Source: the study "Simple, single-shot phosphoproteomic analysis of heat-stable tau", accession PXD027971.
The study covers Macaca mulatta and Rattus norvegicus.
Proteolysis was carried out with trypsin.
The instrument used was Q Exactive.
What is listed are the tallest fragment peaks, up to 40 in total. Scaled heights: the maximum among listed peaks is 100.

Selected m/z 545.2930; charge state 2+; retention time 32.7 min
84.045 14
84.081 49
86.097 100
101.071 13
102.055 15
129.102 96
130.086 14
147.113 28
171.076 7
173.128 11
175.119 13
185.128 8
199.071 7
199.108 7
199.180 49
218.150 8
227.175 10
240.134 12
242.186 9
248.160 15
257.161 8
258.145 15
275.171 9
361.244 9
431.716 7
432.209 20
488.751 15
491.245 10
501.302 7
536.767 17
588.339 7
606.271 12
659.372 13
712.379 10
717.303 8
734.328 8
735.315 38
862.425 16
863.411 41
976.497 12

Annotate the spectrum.
- y1, 147.113
- y2, 275.171
- y4, 491.245
- y5, 606.271
- y6, 735.315
- y7, 863.411
- y7++, 432.209
- y8, 976.497
- y8++, 488.751
- b2, 227.175
- y1-H2O, 129.102
- y1-NH3, 130.086
- y2-H2O, 257.161
- y2-NH3, 258.145
- y6-H2O, 717.303
- a2, 199.180
- LK internal, 242.186
- immonium E-H2O, 84.045
- immonium K-NH3, 84.081
- immonium L/I, 86.097
- immonium Q, 101.071
- immonium E, 102.055

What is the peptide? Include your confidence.
  ILKEN[Deamidated]SEQK	very high, 99%

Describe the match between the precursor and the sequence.
The deviation from the calculated m/z of 545.2930 is +0.1 ppm.

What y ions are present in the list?
y1, y2, y4, y5, y6, y7 and y8.